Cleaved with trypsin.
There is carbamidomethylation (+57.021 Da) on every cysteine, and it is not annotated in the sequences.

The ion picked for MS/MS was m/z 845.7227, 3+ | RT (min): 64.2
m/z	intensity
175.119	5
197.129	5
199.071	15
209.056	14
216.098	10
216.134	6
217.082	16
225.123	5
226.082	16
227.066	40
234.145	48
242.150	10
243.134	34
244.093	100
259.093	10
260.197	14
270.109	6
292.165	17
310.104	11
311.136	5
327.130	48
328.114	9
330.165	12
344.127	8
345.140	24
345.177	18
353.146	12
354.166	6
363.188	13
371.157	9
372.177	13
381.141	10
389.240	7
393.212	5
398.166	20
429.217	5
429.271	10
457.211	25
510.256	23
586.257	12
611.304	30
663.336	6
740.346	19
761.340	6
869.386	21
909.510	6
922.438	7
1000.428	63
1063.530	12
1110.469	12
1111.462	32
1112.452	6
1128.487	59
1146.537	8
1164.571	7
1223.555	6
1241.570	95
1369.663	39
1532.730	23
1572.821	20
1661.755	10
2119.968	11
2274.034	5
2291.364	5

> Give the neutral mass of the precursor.
That works out to 2534.146 Da: (m/z − 1.00728) × 3.

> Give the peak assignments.
y2 234.15 | y3 363.19 | y4 510.26 | y5 611.30 | y6 740.35 | y7 869.39 | y8 1000.43 | y9 1128.49 | y10 1241.57 | y11 1369.66 | y12 1532.73 | y17 2119.97 | y19²⁺ 1146.54 | b2 244.09 | b3 345.14 | y2-H2O 216.13 | y3-H2O 345.18 | y9-H2O 1110.47 | y9-NH3 1111.46 | y10-H2O 1223.56 | y19-H2O 2274.03 | b2-H2O 226.08 | b2-NH3 227.07 | b3-H2O 327.13 | b3-NH3 328.11 | b4-H2O 398.17 | a2 216.10 | SE-H2O internal 199.07 | SE internal 217.08 | EL-H2O internal 225.12 | IQ internal 242.15 | EL internal 243.13 | EE internal 259.09 | YK internal 292.17 | SEL internal 330.17 | ELE-H2O internal 354.17 | ELE internal 372.18

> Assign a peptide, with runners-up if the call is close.
DQTASELEEYKIQMEETFESK
Reliability: 99%

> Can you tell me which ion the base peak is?
The peak at m/z 244.093 belongs to b2, i.e. the first 2 residues (DQ), charge 1+.

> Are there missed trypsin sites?
1 left uncut: after K11.

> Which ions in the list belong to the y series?
y2, y3, y4, y5, y6, y7, y8, y9, y10, y11, y12, y17 and y19.

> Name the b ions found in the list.
b2 and b3.